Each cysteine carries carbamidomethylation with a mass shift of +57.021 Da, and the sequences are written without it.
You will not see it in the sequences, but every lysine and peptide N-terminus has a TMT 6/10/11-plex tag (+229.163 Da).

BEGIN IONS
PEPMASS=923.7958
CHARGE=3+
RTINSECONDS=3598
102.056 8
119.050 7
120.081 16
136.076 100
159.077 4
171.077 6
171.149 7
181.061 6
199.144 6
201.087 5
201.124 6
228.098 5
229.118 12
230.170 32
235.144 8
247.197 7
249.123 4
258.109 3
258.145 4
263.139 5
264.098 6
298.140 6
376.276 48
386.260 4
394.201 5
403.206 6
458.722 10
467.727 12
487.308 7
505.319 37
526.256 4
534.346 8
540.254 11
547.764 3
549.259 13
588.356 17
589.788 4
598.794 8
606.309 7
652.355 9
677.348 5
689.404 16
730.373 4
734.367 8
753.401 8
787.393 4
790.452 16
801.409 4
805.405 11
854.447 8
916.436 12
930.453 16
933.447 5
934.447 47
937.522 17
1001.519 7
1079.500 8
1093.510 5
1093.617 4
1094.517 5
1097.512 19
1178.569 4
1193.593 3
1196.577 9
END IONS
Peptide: W[Trp->Kynurenin]GEAGAEYVVESTGVFTTM[Oxidation]EK (0.85) or another sequence or form (0.15)
Mods: oxidation to kynurenine on W1 and oxidation on M19; Formula: C117[13C]8H191N25[15N]2O41S; Mass error: +1.3 ppm; Intensity explained: 75%; Backbone bonds with an ion: 13 of 20; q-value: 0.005; Measured neutral mass: 2768.366 Da
Annotated peaks: imm(E) = 102.056, imm(F) = 120.081, imm(Y) = 136.076, TG internal = 159.077, VV-CO internal = 171.149, VV internal = 199.144, EA internal = 201.087, VE-CO internal = 201.124, VE internal = 229.118, tag ion = 230.170, YV-CO internal = 235.144, FT internal = 249.123, GEA internal = 258.109, TGV internal = 258.145, YV internal = 263.139, y1+ = 376.276, y2-H2O+ = 487.308, y2+ = 505.319, y3-CH4SO+ = 588.356, b3+ = 606.309, y3+ = 652.355, b4+ = 677.348, y4-CH4SO+ = 689.404, b5+ = 734.367, y4+ = 753.401, y5-CH4SO+ = 790.452, b6+ = 805.405, y5+ = 854.447, b7-H2O+ = 916.436, b7+ = 934.447, y6-CH4SO+ = 937.522, y6+ = 1001.519, b8-H2O+ = 1079.500, y8-CH4SO+ = 1093.617, b8+ = 1097.512, b9-H2O+ = 1178.569, b9+ = 1196.577

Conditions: This one is from Mus musculus. Experimental condition: strain: C57BL/6 background; material: tibialis anterior muscle; health: mixed: healthy and Duchenne muscular dystrophy models; multiplexed genotypes: wild type, mdx, mdx52 (3 mice each); fraction: IEF fraction 26. The proteins were cleaved with trypsin. These are HCD spectra acquired on Q Exactive.